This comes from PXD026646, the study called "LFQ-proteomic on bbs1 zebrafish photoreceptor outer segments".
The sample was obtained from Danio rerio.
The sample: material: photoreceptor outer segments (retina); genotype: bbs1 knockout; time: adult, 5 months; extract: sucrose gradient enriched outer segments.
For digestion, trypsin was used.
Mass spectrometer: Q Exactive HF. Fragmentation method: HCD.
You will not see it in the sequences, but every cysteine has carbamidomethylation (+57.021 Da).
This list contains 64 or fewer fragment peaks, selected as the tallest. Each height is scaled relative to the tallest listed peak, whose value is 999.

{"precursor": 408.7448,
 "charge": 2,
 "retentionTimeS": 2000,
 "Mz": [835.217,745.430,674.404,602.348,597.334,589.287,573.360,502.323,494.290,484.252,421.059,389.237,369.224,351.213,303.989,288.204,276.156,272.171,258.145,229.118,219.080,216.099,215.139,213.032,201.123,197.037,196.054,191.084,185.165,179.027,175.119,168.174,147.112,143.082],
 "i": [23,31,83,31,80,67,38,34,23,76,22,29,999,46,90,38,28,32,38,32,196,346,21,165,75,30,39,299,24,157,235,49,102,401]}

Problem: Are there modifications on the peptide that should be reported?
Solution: No reportable modification.

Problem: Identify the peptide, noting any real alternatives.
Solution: AATALLEK (very strong)

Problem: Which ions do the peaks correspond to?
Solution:
- 143.082: b2
- 147.112: y1
- 258.145: y2-H2O
- 276.156: y2
- 389.237: y3
- 502.323: y4
- 573.360: y5
- 674.404: y6

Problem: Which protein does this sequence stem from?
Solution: Novel protein (si:ch211-31o18.2, Q1LYQ0), residues 231 to 238; it is shared, with other genes numbering 1.